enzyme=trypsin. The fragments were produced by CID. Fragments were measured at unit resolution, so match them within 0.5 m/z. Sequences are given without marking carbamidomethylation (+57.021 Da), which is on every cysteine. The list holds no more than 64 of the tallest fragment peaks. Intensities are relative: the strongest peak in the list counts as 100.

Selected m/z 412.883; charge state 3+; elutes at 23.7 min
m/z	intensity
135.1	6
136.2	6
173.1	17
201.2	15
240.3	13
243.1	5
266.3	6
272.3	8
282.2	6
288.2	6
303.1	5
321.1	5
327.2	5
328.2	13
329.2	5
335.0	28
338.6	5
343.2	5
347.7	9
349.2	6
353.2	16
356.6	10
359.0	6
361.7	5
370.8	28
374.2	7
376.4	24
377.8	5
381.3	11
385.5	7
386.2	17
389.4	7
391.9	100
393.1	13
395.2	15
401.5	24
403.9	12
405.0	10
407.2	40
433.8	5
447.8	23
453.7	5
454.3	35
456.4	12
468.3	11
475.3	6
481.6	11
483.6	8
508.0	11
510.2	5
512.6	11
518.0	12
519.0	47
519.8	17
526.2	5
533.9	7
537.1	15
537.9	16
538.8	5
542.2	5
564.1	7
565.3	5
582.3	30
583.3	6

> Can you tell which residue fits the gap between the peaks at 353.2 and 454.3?
The difference is 101.1, which corresponds to threonine (T), residue mass 101.0.

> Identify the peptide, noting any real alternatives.
M[Oxidation]QHLEQTLSK[Label:13C(6)] [0.95]

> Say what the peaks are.
b6^2 (391.9); parent-18^3 (407.2); y4 (454.3); y5 (582.3); y3 (353.2); b3-18 (395.2); y2 (240.3); b5^2 (328.2); y8^2 (481.6); y5 13C (583.3); b4 (526.2)

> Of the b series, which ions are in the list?
b4, b5 and b6.

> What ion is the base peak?
m/z 391.9 is b6^2: the first 6 residues (MQHLEQ), charge 2+.

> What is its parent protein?
Alpha-1-antitrypsin 1-1 (Serpina1a, P07758), residues 278 to 287 (other genes whose proteins hold it: 2).

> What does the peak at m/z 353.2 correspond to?
The signal at m/z 353.2 corresponds to y3, namely the last 3 residues (LSK), charge 1+.